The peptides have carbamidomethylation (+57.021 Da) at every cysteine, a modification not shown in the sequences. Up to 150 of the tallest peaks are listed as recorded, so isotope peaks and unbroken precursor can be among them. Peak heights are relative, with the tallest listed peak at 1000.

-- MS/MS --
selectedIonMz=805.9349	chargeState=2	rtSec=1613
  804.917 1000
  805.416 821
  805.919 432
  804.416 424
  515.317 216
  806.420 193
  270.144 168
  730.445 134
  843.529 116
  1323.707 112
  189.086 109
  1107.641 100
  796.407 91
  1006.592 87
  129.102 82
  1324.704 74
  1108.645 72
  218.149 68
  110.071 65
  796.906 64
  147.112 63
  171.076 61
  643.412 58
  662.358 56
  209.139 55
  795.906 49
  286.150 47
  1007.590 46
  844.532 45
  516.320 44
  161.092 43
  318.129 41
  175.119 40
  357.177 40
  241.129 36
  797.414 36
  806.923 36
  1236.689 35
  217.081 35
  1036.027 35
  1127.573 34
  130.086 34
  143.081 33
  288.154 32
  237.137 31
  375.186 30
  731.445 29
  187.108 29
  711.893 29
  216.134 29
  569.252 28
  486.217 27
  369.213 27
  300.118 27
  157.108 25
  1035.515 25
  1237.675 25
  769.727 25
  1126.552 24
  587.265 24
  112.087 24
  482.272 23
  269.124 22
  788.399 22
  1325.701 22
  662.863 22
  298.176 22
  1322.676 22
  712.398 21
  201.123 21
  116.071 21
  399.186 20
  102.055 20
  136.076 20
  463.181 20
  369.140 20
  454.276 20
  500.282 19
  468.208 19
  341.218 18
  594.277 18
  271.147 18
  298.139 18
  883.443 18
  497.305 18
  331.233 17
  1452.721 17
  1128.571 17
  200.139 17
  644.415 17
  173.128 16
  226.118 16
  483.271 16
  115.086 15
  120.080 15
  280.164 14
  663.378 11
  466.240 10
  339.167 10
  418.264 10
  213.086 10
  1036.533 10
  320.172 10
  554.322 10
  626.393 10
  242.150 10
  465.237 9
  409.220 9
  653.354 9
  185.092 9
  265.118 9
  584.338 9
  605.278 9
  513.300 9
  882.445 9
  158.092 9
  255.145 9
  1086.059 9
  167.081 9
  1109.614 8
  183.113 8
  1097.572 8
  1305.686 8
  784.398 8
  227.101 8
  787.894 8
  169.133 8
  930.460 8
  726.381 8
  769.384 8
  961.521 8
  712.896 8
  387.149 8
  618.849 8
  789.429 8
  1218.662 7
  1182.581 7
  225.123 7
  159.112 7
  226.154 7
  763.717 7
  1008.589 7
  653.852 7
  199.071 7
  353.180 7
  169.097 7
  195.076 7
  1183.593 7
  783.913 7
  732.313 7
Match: STVSETYLSKPSIAK - confident
Precursor mass error: -0.7 ppm
Intensity explained: 37%
Bond coverage: 13 of 14
Protein match: SLIT-ROBO Rho GTPase-activating protein 1 (SRGAP1, Q7Z6B7)
Order not fixed by the main ion series: S1-T2
Explained peaks: 515.32 [y5] | 270.14 [b3-H2O] | 730.45 [y7] | 843.53 [y8] | 1323.71 [y12] | 189.09 [b2] | 1107.64 [y10] | 1006.59 [y9] | 129.10 [y1-H2O] | 1324.70 [y12 isotope] | 1108.65 [y10 isotope] | 218.15 [y2] | 147.11 [y1] | 171.08 [b2-H2O] | 643.41 [y6] | 662.36 [y12++] | 1007.59 [y9 isotope] | 844.53 [y8 isotope] | 516.32 [y5 isotope] | 161.09 [a2] | 318.13 [SET internal] | 357.18 [b4-H2O] | 1236.69 [y11] | 217.08 [SE internal] | 130.09 [y1-NH3] | 288.15 [b3] | 375.19 [b4] | 731.45 [y7 isotope] | 187.11 [VS internal] | 711.89 [y13++] | 216.13 [SK internal] | 486.22 [b5-H2O] | 369.21 [PSIA internal] | 300.12 [SET-H2O internal] | 587.27 [b6-H2O] | 1325.70 [y12 2nd isotope] | 662.86 [y12++ isotope] | 298.18 [PSI internal] | 712.40 [y13++ isotope] | 201.12 [y2-NH3] | 102.06 [Imm-E] | 136.08 [Imm-Y] | 271.15 [b3-H2O isotope] | 497.31 [y5-H2O] | 331.23 [y3] | 200.14 [y2-H2O] | 644.42 [y6 isotope] | 280.16 [PSI-H2O internal] | 418.26 [y4] | 554.32 [y10++] | 653.35 [y12-H2O++] | 185.09 [PS internal] | 265.12 [TY internal] | 605.28 [b6] | 167.08 [PS-H2O internal] | 712.90 [y13++ 2nd isotope] | 618.85 [y11++] | 1218.66 [y11-H2O] | 159.11 [VS-CO internal] | 226.15 [KP internal] | 1008.59 [y9 2nd isotope] | 653.85 [y12-H2O++ isotope] | 199.07 [SE-H2O internal] | 169.10 [VS-H2O internal]

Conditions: The sample was sourced from Homo sapiens. Conditions of this sample: run type: fraction series; strain: MHCC97H; material: cells; health: hepatocellular carcinoma; method: Q Exactive, data-dependent LC-MS/MS. The peptide ions were fragmented by HCD.